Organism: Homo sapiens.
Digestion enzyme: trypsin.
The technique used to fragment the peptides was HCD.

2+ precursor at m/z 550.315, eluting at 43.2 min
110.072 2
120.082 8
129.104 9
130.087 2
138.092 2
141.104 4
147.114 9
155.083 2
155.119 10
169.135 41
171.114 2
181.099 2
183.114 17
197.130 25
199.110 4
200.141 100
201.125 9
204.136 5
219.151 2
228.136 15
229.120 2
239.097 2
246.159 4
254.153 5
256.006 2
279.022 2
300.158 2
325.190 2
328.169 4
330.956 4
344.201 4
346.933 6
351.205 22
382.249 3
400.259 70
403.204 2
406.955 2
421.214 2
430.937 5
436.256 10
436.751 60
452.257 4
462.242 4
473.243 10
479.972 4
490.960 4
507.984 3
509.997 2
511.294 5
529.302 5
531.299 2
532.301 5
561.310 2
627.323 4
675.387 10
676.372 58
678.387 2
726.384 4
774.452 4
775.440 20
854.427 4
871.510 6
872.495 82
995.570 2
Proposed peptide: NLPVFQ(deam)PGVK - firm
Modifications: deamidation on Q6 | Calculated mass: 1098.6073 Da | Share of listed intensity explained: 73% | Bonds covered: 6 of 9 | Protein's organism: Homo sapiens | Neutral mass: 1098.615 Da
Matched peaks:
110.072 2 ?
120.082 8 imm. F
129.104 9 y1-H2O
130.087 2 y1-NH3
138.092 2 ?
141.104 4 ?
147.114 9 y1
155.083 2 int(PG)
155.119 10 ?
169.135 41 int(PV-CO)
171.114 2 ?
181.099 2 ?
183.114 17 ?
197.130 25 int(PV)
199.110 4 ?
200.141 100 a2
201.125 9 ?
204.136 5 ?
219.151 2 ?
228.136 15 b2
229.120 2 ?
239.097 2 ?
246.159 4 ?
254.153 5 int(PGV)
256.006 2 ?
279.022 2 ?
300.158 2 ?
325.190 2 b3
328.169 4 ?
330.956 4 ?
344.201 4 int(PVF)
346.933 6 ?
351.205 22 ?
382.249 3 y4-H2O
400.259 70 y4
403.204 2 ?
406.955 2 ?
421.214 2 ?
430.937 5 ?
436.256 10 ?
436.751 60 y8²⁺
452.257 4 ?
462.242 4 ?
473.243 10 int(PVFQ(deam))
479.972 4 ?
490.960 4 ?
507.984 3 ?
509.997 2 ?
511.294 5 ?
529.302 5 y5
531.299 2 ?
532.301 5 ?
561.310 2 ?
627.323 4 int(PVFQ(deam)PG)
675.387 10 ?
676.372 58 y6
678.387 2 ?
726.384 4 ?
774.452 4 ?
775.440 20 y7
854.427 4 ?
871.510 6 ?
872.495 82 y8
995.570 2 ?